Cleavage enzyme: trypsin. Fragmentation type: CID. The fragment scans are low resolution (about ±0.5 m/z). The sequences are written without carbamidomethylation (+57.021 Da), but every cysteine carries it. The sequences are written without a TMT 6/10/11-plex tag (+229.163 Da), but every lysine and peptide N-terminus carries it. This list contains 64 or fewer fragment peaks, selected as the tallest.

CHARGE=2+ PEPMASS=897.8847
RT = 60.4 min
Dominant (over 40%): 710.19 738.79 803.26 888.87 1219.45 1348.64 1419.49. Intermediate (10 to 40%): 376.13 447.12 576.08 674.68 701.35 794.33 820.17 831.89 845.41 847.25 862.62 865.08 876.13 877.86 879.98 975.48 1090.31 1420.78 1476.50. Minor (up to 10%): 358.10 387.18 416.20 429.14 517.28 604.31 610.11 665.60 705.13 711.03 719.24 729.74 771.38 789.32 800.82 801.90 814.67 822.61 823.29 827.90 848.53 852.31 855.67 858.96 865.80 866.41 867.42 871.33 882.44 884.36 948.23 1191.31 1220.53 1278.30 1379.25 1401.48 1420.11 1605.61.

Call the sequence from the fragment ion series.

The precursor has m/z 897.8847 and charge 2+, which gives a neutral mass of 1793.755 Da.

y series, read from the C-terminus, beginning at water plus a proton (19.018):
y 376.13: +357.11 = tentatively K(+229.16)
y 447.12: +70.99 = A
y 576.08: +128.96 = E
y 705.13: +129.05 = E
y 820.17: +115.04 = D
y 948.23: +128.06 = Q
y 1191.31: +243.08 = a gap, perhaps D + Q, or E + N, or G + W, or R + S
y 1278.30: +86.99 = S
y 1379.25: +100.95 = T
Final y -> MH+: 415.51 = W with the terminal +229.16

b series, reading in from the N-terminus, initial value a proton (1.007):
b1 416.20: +415.19 = W with the terminal +229.16
b2 517.28: +101.08 = T
b3 604.31: +87.03 = S
b4 719.24: +114.93 = D
b5 847.25: +128.01 = Q
b6 975.48: +128.23 = Q
b7 1090.31: +114.83 = D
b8 1219.45: +129.14 = E
b9 1348.64: +129.19 = E
b10 1419.49: +70.85 = A
b11 1476.50: +57.01 = G
b12 1605.61: +129.11 = E
How far from the last b ion to MH+ minus water? 171.14 = a gap, perhaps G + N

That gives WTSDQQDEEAGE<gap 171.14>; these steps do not settle the rest.

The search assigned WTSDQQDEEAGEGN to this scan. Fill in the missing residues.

The gap of 171.14 is GN, calculated 171.064.
Peptide mass: 1793.754 Da (calculated).

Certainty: 0.99
Ions assigned:
376.13: y4+
447.12: y5+
576.08: y6+
705.13: y7+
820.17: y8+
948.23: y9+
1191.31: y11+
1278.30: y12+
1379.25: y13+
416.20: b1+
517.28: b2+
604.31: b3+
719.24: b4+
847.25: b5+
975.48: b6+
1090.31: b7+
1219.45: b8+
1348.64: b9+
1419.49: b10+
1476.50: b11+
1605.61: b12+
358.10: y4-H2O+
429.14: y5-H2O+
701.35: b4-H2O+
1401.48: b10-H2O+
888.87: precursor-H2O++
1220.53: b8+ M+1